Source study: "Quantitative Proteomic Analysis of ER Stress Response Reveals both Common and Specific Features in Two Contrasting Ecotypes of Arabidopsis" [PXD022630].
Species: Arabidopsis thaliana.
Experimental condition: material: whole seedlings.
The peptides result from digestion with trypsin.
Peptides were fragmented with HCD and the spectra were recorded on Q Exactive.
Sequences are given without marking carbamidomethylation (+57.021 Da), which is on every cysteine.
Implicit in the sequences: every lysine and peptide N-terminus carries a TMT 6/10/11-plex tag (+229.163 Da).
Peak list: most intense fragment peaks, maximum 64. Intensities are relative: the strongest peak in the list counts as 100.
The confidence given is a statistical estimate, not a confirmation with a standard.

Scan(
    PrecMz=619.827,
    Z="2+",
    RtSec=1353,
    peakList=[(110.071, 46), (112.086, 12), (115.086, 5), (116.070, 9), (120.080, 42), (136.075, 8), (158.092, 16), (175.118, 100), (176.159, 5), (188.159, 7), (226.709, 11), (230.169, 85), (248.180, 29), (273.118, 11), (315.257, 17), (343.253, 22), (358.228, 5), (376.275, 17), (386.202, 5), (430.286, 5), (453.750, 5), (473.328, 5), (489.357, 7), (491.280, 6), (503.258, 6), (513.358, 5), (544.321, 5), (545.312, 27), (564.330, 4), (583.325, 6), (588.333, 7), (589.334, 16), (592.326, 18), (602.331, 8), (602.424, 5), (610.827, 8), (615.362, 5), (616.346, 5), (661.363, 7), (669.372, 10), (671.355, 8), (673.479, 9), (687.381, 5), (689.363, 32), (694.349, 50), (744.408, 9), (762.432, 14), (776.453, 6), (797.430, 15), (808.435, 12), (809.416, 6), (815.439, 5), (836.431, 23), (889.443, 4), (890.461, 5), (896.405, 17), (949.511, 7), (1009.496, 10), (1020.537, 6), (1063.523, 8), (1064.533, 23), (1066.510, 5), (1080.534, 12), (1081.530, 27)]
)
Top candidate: LSDGSFLDR, probable
Calculated mass: 1237.6506 Da | Explained intensity: 57% | Cleavages seen: 8 of 8 | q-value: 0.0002 | Stretches of unproven order: none
Ion assignments: imm(R-NH3) = 112.086, imm(F) = 120.080, y1-NH3+ = 158.092, y1+ = 175.118, tag ion = 230.169, y2-NH3+ = 273.118, a1+ = 315.257, b1+ = 343.253, y3-NH3+ = 386.202, b2+ = 430.286, b3+ = 545.312, b4+ = 602.331, prec-H2O++ = 610.827, a5+ = 661.363, b5-H2O+ = 671.355, b5+ = 689.363, y6+ = 694.349, a6+ = 808.435, b6+ = 836.431, y8+ = 896.405, b7+ = 949.511, b8+ = 1064.533